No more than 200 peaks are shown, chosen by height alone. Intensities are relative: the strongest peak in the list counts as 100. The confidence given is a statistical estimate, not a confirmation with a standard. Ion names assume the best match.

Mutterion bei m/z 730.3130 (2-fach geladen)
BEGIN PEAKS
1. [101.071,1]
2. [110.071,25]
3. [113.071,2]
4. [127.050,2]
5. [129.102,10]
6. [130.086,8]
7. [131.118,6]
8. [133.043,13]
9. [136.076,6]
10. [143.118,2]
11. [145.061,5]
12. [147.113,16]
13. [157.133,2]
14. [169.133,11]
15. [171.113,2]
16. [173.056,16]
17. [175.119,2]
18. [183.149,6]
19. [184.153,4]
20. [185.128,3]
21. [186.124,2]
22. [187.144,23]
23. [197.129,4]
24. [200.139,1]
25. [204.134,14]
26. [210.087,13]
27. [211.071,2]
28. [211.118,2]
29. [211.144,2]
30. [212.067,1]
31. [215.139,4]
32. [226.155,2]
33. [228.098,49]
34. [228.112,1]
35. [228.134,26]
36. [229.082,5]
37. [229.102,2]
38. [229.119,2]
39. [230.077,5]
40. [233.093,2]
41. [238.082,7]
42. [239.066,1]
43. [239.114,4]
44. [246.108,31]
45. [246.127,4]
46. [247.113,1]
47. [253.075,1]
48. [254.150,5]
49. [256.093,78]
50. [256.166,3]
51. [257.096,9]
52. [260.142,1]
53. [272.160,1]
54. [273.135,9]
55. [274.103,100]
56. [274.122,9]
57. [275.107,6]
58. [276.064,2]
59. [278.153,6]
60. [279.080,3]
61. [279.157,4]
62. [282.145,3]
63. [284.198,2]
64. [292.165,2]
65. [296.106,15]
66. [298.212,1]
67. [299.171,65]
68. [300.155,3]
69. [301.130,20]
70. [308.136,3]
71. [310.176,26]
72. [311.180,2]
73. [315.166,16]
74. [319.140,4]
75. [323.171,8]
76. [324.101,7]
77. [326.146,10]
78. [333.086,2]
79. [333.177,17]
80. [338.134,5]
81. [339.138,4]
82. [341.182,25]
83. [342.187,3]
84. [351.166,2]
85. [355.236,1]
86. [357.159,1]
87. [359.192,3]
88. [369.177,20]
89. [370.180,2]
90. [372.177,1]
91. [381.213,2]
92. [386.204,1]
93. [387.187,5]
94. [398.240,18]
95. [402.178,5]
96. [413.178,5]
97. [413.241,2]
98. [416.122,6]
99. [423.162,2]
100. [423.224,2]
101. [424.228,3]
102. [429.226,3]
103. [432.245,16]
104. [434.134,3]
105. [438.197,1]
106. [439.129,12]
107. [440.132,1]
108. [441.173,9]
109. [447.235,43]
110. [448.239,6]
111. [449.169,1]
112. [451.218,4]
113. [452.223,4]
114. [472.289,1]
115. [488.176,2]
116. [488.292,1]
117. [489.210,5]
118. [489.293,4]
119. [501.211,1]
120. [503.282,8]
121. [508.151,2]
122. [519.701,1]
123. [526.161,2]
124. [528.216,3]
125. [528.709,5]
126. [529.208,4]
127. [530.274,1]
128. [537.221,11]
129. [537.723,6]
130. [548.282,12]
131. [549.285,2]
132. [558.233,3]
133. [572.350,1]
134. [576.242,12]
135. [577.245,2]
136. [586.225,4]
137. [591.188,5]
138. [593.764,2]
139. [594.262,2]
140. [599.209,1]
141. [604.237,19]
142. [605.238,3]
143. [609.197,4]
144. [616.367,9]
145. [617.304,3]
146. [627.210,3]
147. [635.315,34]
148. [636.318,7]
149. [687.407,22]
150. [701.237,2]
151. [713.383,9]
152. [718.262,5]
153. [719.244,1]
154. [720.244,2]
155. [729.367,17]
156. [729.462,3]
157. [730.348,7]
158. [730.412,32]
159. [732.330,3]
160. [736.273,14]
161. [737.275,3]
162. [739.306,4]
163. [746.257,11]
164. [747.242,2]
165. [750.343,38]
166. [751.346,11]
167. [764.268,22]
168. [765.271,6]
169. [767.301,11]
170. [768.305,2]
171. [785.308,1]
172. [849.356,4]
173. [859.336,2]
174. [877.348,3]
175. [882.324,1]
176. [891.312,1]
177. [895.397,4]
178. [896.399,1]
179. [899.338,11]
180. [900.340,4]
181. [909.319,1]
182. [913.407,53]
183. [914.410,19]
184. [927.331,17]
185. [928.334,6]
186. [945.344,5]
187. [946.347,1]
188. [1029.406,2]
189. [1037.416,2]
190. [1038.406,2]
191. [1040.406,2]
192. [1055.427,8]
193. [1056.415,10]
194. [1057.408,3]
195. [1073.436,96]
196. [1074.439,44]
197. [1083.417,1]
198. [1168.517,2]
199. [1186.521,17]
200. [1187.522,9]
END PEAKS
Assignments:
110.071: imm. H
129.102: y1-H2O+
130.086: y1-NH3+
133.043: imm. C(cam)
136.076: imm. Y
145.061: a2+
147.113: y1+
173.056: b2+
187.144: int. TI-CO
197.129: int. TI-H2O
211.118: int. TH-CO
215.139: int. TI
239.114: int. TH
246.108: a3+
246.127: int. IC[+57.0215]-CO
247.113: a3+ iso1
254.150: int. GTI-H2O
256.093: b3-H2O+
257.096: b3-H2O+ iso1
272.160: int. GTI
273.135: int. HY-CO
274.103: b3+
274.122: int. IC[+57.0215]
275.107: b3+ iso1
292.165: y2-H2O+
296.106: int. C[+57.0215]Y-CO
301.130: int. HY
308.136: int. STH-H2O
310.176: y2+
311.180: y2+ iso1
324.101: int. C[+57.0215]Y
326.146: int. STH
359.192: a4+
369.177: b4-H2O+
370.180: b4-H2O+ iso1
387.187: b4+
402.178: int. THY
429.226: y3-H2O+
439.129: int. C[+57.0215]YD
440.132: int. C[+57.0215]YD iso1
441.173: int. DSTH
447.235: y3+
448.239: y3+ iso1
489.210: int. STHY
526.161: int. C[+57.0215]YDS
528.216: y8-H2O++
528.709: y8-NH3++
529.208: y8-NH3++ iso1
530.274: y4-H2O+
537.221: y8++
537.723: y8++ iso1
548.282: y4+
549.285: y4+ iso1
593.764: y9++
594.262: y9++ iso1
617.304: y5-H2O+
635.315: y5+
636.318: y5+ iso1
732.330: y6-H2O+
750.343: y6+
751.346: y6+ iso1
895.397: y7-H2O+
896.399: y7-H2O+ iso1
913.407: y7+
914.410: y7+ iso1
1055.427: y8-H2O+
1056.415: y8-NH3+
1073.436: y8+
1074.439: y8+ iso1
1168.517: y9-H2O+
1186.521: y9+
1187.522: y9+ iso1
ID: DGTIC[+57.0215]YDSTHYK, 0.99
Formula: C62H90N16O23S
Monoisotopic mass: 1458.6085 Da
Share of listed intensity explained: 57%
Backbone bonds with an ion: 10 of 11
Protein: Aldo-keto reductase family 1 member A1 (AKR1A1, P14550)
Residues: 130-141
Species: Homo sapiens
Precursor neutral mass: 1458.611 Da

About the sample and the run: Taxon: Homo sapiens. Experimental condition: clinical group: histologically normal; time: adult; material: kidney; extract: basic reversed-phase peptide fractionation; method: basic reversed-phase fractionation, LTQ Orbitrap Velos; fraction: 10. The fragments were produced by HCD.